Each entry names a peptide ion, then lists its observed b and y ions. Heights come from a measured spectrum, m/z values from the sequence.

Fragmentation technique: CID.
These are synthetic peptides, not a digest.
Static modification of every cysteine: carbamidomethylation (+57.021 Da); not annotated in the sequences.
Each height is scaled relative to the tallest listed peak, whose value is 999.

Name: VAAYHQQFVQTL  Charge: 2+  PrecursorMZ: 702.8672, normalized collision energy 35
233.150 99 y2
242.150 12 b3
361.208 173 y3
399.698 25 b7^2
460.277 49 y4
473.233 37 b8^2
500.764 25 y8^2
522.767 74 b9^2
542.272 62 b5
582.296 12 y9^2
586.796 432 b10^2
607.345 136 y5
617.814 136 y10^2
637.320 999 b11^2
653.333 49 y11^2
670.331 148 b6
735.404 25 y6
798.389 160 b7
863.462 49 y7
945.458 370 b8
1000.521 37 y8
1044.526 913 b9
1163.584 12 y9
1172.585 456 b10

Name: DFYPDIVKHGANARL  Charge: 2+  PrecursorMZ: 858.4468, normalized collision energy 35
263.103 20 b2
359.240 20 y3
369.704 10 y7^2
426.166 50 b3
473.283 40 y4
483.286 20 y9^2
489.750 30 b8^2
523.219 20 b4
539.828 130 y10^2
544.320 40 y5
586.790 20 b10^2
597.341 30 y11^2
601.342 310 y6
622.309 10 b11^2
638.246 40 b5
645.867 519 y12^2
679.330 20 b12^2
714.849 30 b13^2
727.399 460 y13^2
738.401 599 y7
751.330 90 b6
792.900 300 b14^2
800.933 999 y14^2
850.398 260 b7
866.495 230 y8
965.564 240 y9
1078.648 120 y10
1115.552 10 b9
1172.573 20 b10
1193.675 50 y11
1243.611 40 b11
1290.728 260 y12
1357.654 10 b12
1453.791 10 y13

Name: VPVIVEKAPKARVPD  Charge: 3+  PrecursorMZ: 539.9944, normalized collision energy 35
197.128 91 b2
231.098 91 y2
296.197 30 b3
330.166 30 y3
343.203 30 y6^2
391.730 151 y7^2
409.281 61 b4
427.248 242 y8^2
467.292 91 b9^2
486.267 91 y4
491.296 303 y9^2
508.349 303 b5
531.340 787 b10^2
555.817 61 y10^2
557.304 30 y5
605.351 393 y11^2
637.392 121 b6
644.909 61 b12^2
661.893 787 y12^2
685.399 91 y6
694.443 151 b13^2
711.427 999 y13^2
742.969 484 b14^2
759.954 212 y14^2
765.487 61 b7
782.452 91 y7
836.524 30 b8
853.489 30 y8

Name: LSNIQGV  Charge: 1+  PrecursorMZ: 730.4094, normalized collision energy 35
303.166 559 y3
315.166 110 b3
416.250 100 y4
428.250 210 b4
556.309 999 b5
613.330 360 b6
617.325 130 y6

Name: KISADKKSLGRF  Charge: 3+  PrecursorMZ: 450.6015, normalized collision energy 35
242.186 10 b2
354.214 130 y6^2
379.209 30 y3
386.240 80 b7^2
400.255 10 b4
418.261 999 y7^2
429.756 50 b8^2
486.298 20 b9^2
492.293 30 y4
511.293 20 y9^2
515.282 330 b5
554.809 470 y10^2
579.325 180 y5
592.859 30 b11^2
611.351 300 y11^2
643.377 60 b6
707.420 40 y6

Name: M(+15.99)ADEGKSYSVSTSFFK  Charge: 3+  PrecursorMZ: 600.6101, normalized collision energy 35
219.080 72 b2
294.181 29 y2
315.168 43 y5^2
324.637 29 b6^2
334.107 43 b3
358.684 58 y6^2
408.219 72 y7^2
441.250 217 y3
449.684 72 b8^2
451.735 72 y8^2
463.149 72 b4
493.200 130 b9^2
520.171 145 b5
528.282 275 y4
533.266 43 y9^2
542.734 130 b10^2
586.250 159 b11^2
629.329 304 y5
636.774 14 b12^2
648.266 58 b6
669.340 333 y12^2
680.290 101 b13^2
716.361 999 y6
733.862 232 y13^2
735.298 101 b7
753.824 29 b14^2
791.375 811 y14^2
815.430 232 y7
826.894 174 y15^2
827.359 174 b15^2
898.361 101 b8
902.462 261 y8
985.393 116 b9
1084.462 43 b10
1152.557 14 y10

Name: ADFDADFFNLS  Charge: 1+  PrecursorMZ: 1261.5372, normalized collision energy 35
627.314 20 y5
635.231 20 b6
742.341 10 y6
782.299 100 b7
928.405 20 y8
929.368 180 b8
1043.411 140 b9
1075.473 10 y9
1156.495 999 b10

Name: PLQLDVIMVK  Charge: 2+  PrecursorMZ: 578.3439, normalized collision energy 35
211.144 196 b2
246.181 59 y2
295.191 20 y5^2
339.203 294 b3
377.222 274 y3
409.246 999 y7^2
452.287 118 b4
473.276 59 y8^2
490.306 98 y4
529.818 118 y9^2
567.314 274 b5
589.374 137 y5
666.382 78 b6
704.401 255 y6
779.466 157 b7
817.485 960 y7
910.507 98 b8
945.544 881 y8
1009.575 118 b9
1058.628 78 y9

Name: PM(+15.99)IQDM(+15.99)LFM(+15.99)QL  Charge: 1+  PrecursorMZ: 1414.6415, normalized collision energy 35
407.196 13 y3
486.238 175 b4
554.264 67 y4
601.265 283 b5
667.348 67 y5
748.300 149 b6
814.384 364 y6
861.384 310 b7
929.411 149 y7
1008.453 513 b8
1057.469 135 y8
1155.488 823 b9
1170.553 203 y9
1283.547 999 b10
1317.589 27 y10

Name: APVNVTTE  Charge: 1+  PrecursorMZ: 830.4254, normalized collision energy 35
268.166 50 b3
350.156 70 y3
382.208 300 b4
449.224 10 y4
481.277 999 b5
563.267 120 y5
582.325 390 b6
662.336 30 y6
683.372 320 b7
759.388 100 y7

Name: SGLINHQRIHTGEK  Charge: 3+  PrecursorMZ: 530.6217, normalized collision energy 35
258.145 190 b3
276.155 10 y2
333.177 20 y3
371.229 30 b4
420.738 60 y7^2
434.225 40 y4
453.749 70 b8^2
485.272 210 b5
510.291 40 b9^2
553.297 230 y9^2
571.283 40 y5
578.820 70 b10^2
610.318 519 y10^2
622.331 70 b6
629.344 30 b11^2
657.855 220 b12^2
666.860 999 y11^2
684.367 30 y6
722.376 579 b13^2
723.402 330 y12^2
750.389 20 b7
751.913 110 y13^2